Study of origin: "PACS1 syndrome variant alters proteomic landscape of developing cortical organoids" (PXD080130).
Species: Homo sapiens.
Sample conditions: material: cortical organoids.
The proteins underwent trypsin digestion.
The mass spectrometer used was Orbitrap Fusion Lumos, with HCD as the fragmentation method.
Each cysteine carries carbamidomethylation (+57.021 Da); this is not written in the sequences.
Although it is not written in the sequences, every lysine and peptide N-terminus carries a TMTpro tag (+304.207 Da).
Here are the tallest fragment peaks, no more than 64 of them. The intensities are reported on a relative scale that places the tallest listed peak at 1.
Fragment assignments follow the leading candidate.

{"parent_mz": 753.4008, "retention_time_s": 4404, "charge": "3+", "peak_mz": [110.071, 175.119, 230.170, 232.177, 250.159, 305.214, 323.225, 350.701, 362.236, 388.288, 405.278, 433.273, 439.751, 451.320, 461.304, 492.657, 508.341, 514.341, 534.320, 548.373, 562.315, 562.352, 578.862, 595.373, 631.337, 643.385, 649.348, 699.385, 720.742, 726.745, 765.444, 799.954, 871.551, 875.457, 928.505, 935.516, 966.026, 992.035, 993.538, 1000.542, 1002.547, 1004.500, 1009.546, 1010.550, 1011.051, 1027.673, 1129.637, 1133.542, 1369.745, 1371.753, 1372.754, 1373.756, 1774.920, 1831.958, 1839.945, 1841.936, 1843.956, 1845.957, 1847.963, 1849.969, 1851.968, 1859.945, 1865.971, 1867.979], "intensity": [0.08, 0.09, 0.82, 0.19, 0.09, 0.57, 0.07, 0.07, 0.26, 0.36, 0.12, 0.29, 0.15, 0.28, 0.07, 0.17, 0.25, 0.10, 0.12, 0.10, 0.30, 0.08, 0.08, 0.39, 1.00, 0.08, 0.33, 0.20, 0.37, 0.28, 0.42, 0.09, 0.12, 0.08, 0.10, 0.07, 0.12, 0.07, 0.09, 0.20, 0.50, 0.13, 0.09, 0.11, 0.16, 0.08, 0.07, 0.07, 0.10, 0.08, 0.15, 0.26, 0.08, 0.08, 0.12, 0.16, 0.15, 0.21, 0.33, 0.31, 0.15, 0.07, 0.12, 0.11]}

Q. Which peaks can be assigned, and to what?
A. 451.320 [y1], 508.341 [y2], 595.373 [y3], 1027.673 [y4], 514.341 [y4^2+], 578.862 [y5^2+], 643.385 [y6^2+], 765.444 [y8^2+], 362.236 [b1], 433.273 [b2], 562.315 [b3], 799.954 [y9-H3PO4^2+], 631.337 [b4-H3PO4], 875.457 [b6-H3PO4], 1004.500 [b7-H3PO4], 1133.542 [b8-H3PO4], 405.278 [a2], 534.320 [a3], 720.742 [p-H3PO4^3+], 935.516 [internal PFEEK], 305.214 [tag ion]

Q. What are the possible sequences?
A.
  GAES(ph)PFEEKSGK: 99%